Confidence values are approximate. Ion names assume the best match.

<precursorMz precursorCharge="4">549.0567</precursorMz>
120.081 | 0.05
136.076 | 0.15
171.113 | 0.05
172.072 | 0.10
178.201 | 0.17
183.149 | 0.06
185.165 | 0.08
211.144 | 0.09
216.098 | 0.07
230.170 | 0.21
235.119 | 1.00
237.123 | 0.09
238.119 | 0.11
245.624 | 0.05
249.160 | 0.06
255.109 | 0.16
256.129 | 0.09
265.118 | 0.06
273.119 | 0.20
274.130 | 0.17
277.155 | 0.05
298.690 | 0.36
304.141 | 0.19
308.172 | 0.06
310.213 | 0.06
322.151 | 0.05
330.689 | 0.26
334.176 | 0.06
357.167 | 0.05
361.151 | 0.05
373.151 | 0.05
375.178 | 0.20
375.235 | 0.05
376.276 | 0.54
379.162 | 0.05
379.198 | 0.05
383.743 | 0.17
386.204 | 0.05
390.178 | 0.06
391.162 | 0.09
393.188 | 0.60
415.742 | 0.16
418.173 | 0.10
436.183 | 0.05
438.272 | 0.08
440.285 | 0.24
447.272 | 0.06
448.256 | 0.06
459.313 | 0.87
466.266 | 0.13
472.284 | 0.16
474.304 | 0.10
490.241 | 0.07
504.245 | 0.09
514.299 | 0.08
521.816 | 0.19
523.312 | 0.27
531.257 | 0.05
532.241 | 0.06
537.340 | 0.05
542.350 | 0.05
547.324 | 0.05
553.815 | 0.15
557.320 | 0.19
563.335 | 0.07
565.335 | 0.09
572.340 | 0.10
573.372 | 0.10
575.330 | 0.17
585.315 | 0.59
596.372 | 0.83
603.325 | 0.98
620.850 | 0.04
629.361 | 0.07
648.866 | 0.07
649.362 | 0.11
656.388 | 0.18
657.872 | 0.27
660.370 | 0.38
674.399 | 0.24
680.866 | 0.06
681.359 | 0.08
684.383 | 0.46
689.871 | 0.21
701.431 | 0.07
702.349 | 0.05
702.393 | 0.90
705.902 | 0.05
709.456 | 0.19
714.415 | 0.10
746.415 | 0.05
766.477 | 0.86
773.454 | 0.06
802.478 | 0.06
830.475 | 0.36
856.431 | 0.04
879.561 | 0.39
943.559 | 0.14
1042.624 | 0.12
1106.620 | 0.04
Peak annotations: 376.276 (y1), 523.312 (y2), 660.370 (y3), 330.689 (y3++), 773.454 (y4), 830.475 (y5), 415.742 (y5++), 943.559 (y6), 472.284 (y6++), 1106.620 (y7), 553.815 (y7++), 689.871 (y10++), 746.415 (y11++), 235.119 (b2), 322.151 (b3), 393.188 (b4), 490.241 (b5), 245.624 (b5++), 603.325 (b6), 702.393 (b7), 459.313 (y2-CH4SO), 596.372 (y3-CH4SO), 298.690 (y3-CH4SO++), 709.456 (y4-CH4SO), 766.477 (y5-CH4SO), 383.743 (y5-CH4SO++), 879.561 (y6-CH4SO), 440.285 (y6-CH4SO++), 1042.624 (y7-CH4SO), 521.816 (y7-CH4SO++), 657.872 (y10-CH4SO++), 680.866 (y10-H2O++), 681.359 (y10-NH3++), 714.415 (y11-CH4SO++), 304.141 (b3-H2O), 375.178 (b4-H2O), 585.315 (b6-H2O), 684.383 (b7-H2O), 575.330 (a6), 674.399 (a7), 171.113 (int. IG), 172.072 (int. GN), 183.149 (int. PL-CO), 211.144 (int. PL), 216.098 (int. NT), 237.123 (int. TY-CO), 238.119 (int. PSA-H2O), 249.160 (int. YL-CO), 255.109 (int. GNT-H2O), 256.129 (int. PSA), 265.118 (int. TY), 273.119 (int. GNT), 277.155 (int. YL), 308.172 (int. GLH), 310.213 (int. PLV), 334.176 (int. YLG), 361.151 (int. NTY-H2O), 379.162 (int. NTY), 386.204 (int. IGNT), 436.183 (int. GNTY), 466.266 (int. PSAPL), 565.335 (int. PSAPLV), 136.076 (Imm-Y), 230.170 (cleaved tag)
ID: HPSAPLVIGNTYLGLHM[Oxidation]K[TMT6plex] 0.99
Chemical formula: C97[13C]4H162N25[15N]O26S | Theoretical neutral mass: 2192.1979 Da | Mass error: -0.1 ppm | Bond coverage: 14 of 17 | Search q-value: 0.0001 | Protein match: Aldehyde oxidase 3 (Aox3, G3X982) | Location: 259-276

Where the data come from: The sample derives from Mus musculus. Conditions of this sample: run type: fraction series; material: liver; genotype: Hlcs floxed; time: 24 h fasted; tmt mix: eGFP-injected control and iCre-injected Hlcs liver knockout; fraction: 8. Digest: trypsin. Peptides were fragmented with HCD and the spectra were recorded on Orbitrap Fusion Lumos.